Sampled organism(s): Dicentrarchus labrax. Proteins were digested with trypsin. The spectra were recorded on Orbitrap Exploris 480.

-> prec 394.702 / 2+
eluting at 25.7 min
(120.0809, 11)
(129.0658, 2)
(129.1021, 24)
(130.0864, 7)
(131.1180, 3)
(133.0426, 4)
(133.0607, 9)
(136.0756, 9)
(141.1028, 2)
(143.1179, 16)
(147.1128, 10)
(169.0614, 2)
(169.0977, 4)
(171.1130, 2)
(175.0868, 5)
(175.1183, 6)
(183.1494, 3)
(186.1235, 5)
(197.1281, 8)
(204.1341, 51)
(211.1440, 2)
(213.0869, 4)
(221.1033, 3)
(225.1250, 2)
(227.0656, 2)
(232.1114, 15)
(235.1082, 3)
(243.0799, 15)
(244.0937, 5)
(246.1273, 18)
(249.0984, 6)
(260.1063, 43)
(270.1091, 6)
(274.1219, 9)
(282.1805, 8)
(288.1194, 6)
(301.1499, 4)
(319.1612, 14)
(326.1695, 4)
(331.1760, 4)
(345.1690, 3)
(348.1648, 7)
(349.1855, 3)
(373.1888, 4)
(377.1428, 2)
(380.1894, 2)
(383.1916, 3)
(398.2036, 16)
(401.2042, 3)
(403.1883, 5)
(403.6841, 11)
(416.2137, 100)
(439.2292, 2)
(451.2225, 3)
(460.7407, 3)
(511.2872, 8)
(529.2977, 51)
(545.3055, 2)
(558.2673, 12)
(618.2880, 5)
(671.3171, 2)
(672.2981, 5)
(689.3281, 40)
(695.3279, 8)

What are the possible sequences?
VC[+57.0215]LPN[+0.9840]GK
ID confidence: 99%
Alternative assignments: none found

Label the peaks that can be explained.
147.1128 [y1], 204.1341 [y2], 319.1612 [y3], 416.2137 [y4], 529.2977 [y5], 689.3281 [y6], 345.1690 [y6²⁺], 260.1063 [b2], 373.1888 [b3], 129.1021 [y1-H2O], 130.0864 [y1-NH3], 186.1235 [y2-H2O], 301.1499 [y3-H2O], 398.2036 [y4-H2O], 672.2981 [y6-NH3], 232.1114 [a2], 183.1494 [int. LP-CO], 211.1440 [int. LP], 213.0869 [int. PN[+0.9840]], 246.1273 [int. C[+57.0215]L-CO], 270.1091 [int. PN[+0.9840]G], 274.1219 [int. C[+57.0215]L], 326.1695 [int. LPN[+0.9840]], 383.1916 [int. LPN[+0.9840]G], 133.0426 [C(cam) immonium]

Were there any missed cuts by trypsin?
The peptide contains none.

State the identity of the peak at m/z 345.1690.
The peak at m/z 345.1690 comes from y6²⁺, that is, the last 6 residues (CLPNGK), charge 2+.

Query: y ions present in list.
y1, y2, y3, y4, y5 and y6.

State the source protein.
C3/C5 convertase (LOC127363596, A0A8C4EH92), residues 151 to 157.